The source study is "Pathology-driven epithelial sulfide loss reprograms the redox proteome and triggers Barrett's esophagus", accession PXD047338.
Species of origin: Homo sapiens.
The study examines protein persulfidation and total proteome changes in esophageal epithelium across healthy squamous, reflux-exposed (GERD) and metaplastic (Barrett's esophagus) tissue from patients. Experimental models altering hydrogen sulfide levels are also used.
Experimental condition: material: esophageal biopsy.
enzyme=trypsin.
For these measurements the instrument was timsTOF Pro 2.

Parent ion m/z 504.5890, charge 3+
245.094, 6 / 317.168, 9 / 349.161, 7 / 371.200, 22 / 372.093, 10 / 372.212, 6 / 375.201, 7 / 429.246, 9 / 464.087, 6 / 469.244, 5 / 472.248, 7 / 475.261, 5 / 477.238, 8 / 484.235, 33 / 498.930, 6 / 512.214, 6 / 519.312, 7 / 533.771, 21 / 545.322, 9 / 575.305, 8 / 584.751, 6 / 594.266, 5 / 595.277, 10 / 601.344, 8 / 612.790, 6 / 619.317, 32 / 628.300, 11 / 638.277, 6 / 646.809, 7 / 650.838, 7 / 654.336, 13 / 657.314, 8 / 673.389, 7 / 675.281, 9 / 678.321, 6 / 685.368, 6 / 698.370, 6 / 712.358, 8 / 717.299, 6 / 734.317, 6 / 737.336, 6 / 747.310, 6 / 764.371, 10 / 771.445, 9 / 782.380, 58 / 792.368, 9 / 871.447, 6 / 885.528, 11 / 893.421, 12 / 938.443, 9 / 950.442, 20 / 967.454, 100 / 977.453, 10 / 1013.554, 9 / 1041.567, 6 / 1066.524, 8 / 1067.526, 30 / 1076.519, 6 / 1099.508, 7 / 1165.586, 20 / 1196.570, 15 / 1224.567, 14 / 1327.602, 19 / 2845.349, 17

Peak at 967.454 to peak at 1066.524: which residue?
Observed difference: 99.070. Matching residue: valine (V). Residue mass: 99.068.

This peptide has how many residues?
The peptide is 13 residues long.

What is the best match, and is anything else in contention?
1) ALNFVGQYFTHSK [high]

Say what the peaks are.
y3 = 371.20, int(LNF) = 375.20, y4 = 472.25, y8++ = 484.24, y9++ = 533.77, y5 = 619.32, y12-NH3++ = 712.36, y6-H2O = 764.37, y6 = 782.38, y7-NH3 = 893.42, y8-NH3 = 950.44, y8 = 967.45, y9 = 1066.52, y10-NH3 = 1196.57

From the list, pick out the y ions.
y3, y4, y5, y6, y8 and y9.

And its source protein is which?
Collagen alpha-5(VI) chain (COL6A5, A8TX70), residues 710 to 722.